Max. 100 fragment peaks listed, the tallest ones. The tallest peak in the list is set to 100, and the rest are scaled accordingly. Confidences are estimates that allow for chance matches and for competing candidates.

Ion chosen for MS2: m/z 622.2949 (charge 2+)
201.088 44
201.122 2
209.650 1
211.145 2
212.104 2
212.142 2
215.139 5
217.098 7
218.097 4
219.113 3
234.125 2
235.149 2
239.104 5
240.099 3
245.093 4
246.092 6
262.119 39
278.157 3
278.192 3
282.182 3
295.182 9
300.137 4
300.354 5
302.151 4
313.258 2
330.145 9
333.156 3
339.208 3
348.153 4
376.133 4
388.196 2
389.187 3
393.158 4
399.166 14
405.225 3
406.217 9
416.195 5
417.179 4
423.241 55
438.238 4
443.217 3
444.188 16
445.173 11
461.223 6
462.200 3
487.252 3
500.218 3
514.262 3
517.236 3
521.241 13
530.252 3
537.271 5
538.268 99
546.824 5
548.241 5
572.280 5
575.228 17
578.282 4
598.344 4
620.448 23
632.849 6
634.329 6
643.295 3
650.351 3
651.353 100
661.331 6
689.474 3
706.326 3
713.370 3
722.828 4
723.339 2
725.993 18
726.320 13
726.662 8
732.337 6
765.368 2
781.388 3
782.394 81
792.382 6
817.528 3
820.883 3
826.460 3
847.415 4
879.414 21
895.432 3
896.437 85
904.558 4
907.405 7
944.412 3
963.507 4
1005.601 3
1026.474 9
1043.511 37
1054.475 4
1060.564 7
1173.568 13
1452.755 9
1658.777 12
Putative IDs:
  EAFNMIDQNR(+6): 0.99
PTMs: a heavy SILAC label on R10 | Chemical formula: C45[13C]6H80N16O18S | Monoisotopic mass: 1242.5758 Da | Mass error: -0.5 ppm | Intensity explained: 68% | Order not shown by the fragments: E1-A2, N9-R10
Fragment assignments: 295.182 (y2), 423.241 (y3), 538.268 (y4), 651.353 (y5), 782.394 (y6), 896.437 (y7), 1043.511 (y8), 201.088 (b2), 348.153 (b3), 462.200 (b4), 706.326 (b6), 278.157 (y2-NH3), 406.217 (y3-NH3), 521.241 (y4-NH3), 634.329 (y5-NH3), 765.368 (y6-NH3), 879.414 (y7-NH3), 1026.474 (y8-NH3), 330.145 (b3-H2O), 444.188 (b4-H2O), 445.173 (b4-NH3), 575.228 (b5-H2O), 218.097 (NM-CO internal), 219.113 (AF internal), 234.125 (FN-CO internal), 246.092 (NM internal), 262.119 (FN internal), 333.156 (AFN internal), 393.158 (FNM internal)

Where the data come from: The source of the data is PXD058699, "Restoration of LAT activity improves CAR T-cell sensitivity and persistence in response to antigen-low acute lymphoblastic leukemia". Source species: Homo sapiens. The protease used was trypsin. Instrument of acquisition: Q Exactive HF-X. Multiply charged fragments may be listed at their singly charged m/z, since the data were charge-deconvoluted.